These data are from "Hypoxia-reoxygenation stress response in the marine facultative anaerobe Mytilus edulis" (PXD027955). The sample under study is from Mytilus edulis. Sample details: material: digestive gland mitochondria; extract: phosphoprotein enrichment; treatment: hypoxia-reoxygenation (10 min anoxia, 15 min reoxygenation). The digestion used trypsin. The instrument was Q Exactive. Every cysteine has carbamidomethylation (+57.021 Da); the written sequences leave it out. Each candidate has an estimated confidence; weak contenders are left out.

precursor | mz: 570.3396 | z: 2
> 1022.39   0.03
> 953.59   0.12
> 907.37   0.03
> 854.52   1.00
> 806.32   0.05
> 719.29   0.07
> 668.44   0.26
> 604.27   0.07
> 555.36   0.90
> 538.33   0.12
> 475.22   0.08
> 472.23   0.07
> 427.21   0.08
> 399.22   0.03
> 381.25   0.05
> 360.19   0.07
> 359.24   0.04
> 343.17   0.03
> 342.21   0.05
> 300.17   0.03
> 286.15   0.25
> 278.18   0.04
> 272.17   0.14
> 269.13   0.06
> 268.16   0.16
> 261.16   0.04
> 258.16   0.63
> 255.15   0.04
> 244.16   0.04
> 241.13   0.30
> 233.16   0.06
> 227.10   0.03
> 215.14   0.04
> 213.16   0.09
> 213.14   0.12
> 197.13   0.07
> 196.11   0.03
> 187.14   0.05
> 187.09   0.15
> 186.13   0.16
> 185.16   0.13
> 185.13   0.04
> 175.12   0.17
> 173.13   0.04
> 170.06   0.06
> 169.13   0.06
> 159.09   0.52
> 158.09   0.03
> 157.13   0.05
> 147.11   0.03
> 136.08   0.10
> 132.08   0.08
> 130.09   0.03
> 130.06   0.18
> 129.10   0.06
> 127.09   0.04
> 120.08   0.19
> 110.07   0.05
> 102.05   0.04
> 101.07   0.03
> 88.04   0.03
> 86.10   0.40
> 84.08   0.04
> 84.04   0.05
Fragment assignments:
86.10: immonium L/I
157.13: int(AI-CO)
158.09: y1-NH3
159.09: immonium W
169.13: int(PV-CO)
175.12: y1
185.13: int(AI)
197.13: int(PV)
258.16: a2
268.16: int(PVA)
272.17: int(WI-CO)
278.18: y5++
286.15: b2
300.17: int(WI)
342.21: y3-NH3
359.24: y3
381.25: int(IPVA)
472.23: b3
538.33: y5-NH3
555.36: y5
668.44: y6
854.52: y7
953.59: y8
Shortlist:
- WVWIPVAIR (high)
Modifications: none
Molecular formula: C58H86N14O10
Theoretical neutral mass: 1138.6651 Da
Error: -0.4 ppm
Share of listed intensity explained: 64%
From protein: SLC29A1_2_3 (MEDL_45621, A0A8S3THK0)
Location: 290-298
Observed mass: 1138.665 Da